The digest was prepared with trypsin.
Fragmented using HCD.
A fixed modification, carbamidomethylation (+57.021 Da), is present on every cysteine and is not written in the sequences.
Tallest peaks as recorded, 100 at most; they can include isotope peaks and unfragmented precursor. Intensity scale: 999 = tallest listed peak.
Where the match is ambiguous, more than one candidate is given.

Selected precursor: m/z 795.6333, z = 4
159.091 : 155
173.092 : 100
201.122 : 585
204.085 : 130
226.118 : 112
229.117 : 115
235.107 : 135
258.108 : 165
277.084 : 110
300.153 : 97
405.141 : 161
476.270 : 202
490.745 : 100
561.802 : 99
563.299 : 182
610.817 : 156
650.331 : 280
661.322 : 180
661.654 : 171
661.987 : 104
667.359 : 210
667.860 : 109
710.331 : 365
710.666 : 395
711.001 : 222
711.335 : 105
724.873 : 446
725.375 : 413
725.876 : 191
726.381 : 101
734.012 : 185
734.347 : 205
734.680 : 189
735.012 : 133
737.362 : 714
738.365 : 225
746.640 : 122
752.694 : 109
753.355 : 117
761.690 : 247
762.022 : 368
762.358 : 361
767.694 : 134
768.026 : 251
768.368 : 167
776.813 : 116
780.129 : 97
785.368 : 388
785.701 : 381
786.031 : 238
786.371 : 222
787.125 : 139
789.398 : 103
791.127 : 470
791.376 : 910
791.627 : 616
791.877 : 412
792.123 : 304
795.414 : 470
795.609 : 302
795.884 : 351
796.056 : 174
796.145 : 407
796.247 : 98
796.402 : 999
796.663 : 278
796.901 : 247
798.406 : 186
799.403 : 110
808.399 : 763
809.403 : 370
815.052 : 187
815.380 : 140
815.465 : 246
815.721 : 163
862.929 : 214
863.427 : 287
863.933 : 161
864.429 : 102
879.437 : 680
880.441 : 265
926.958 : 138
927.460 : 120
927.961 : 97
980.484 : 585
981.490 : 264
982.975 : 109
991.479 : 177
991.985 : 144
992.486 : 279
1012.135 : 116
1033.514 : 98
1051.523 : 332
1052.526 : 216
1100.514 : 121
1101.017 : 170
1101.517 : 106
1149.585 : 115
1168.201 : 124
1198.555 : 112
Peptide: DIKEKLCYVALDFEQEM[+15.9949]ATAASSSSLEK
Assignment confidence: very strong
Mods: oxidation on M17
Molecular formula: C136H219N33O50S2
Calculated mass: 3178.5050 Da
Precursor mass error: -0.3 ppm
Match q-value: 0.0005
Matched peaks:
- int AT, 173.092
- a2, 201.122
- b2, 229.117
- int EQ, 258.108
- int EM[+15.9949], 277.084
- int ALD, 300.153
- int QEM[+15.9949], 405.141
- y4, 476.270
- y10++, 490.745
- y5, 563.299
- b10++, 610.817
- y6, 650.331
- b16+++, 661.322
- b16+++ M+1, 661.654
- b16+++ M+2, 661.987
- b11++, 667.359
- b11++ M+1, 667.860
- b17+++, 710.331
- b17+++ M+1, 710.666
- b17+++ M+2, 711.001
- b17+++ M+3, 711.335
- b12++, 724.873
- b12++ M+1, 725.375
- b12++ M+2, 725.876
- b12++ M+3, 726.381
- b18+++, 734.012
- b18+++ M+1, 734.347
- b18+++ M+2, 734.680
- b18+++ M+3, 735.012
- y7, 737.362
- y7 M+1, 738.365
- b19+++, 767.694
- b19+++ M+1, 768.026
- b13-H2O++, 789.398
- precursor-H2O++++, 791.127
- b20+++, 791.376
- b13++, 798.406
- y8, 808.399
- y8 M+1, 809.403
- b21+++, 815.052
- b21+++ M+1, 815.380
- b21+++ M+2, 815.721
- b14++, 862.929
- b14++ M+1, 863.427
- b14++ M+2, 863.933
- b14++ M+3, 864.429
- y9, 879.437
- y9 M+1, 880.441
- b15++, 926.958
- b15++ M+1, 927.460
- b15++ M+2, 927.961
- y10, 980.484
- y10 M+1, 981.490
- b16++, 991.479
- b16++ M+1, 991.985
- b16++ M+2, 992.486
- y11, 1051.523
- y11 M+1, 1052.526
- b18++, 1100.514
- b18++ M+1, 1101.017
- b18++ M+2, 1101.517
- b9, 1149.585
- y12, 1198.555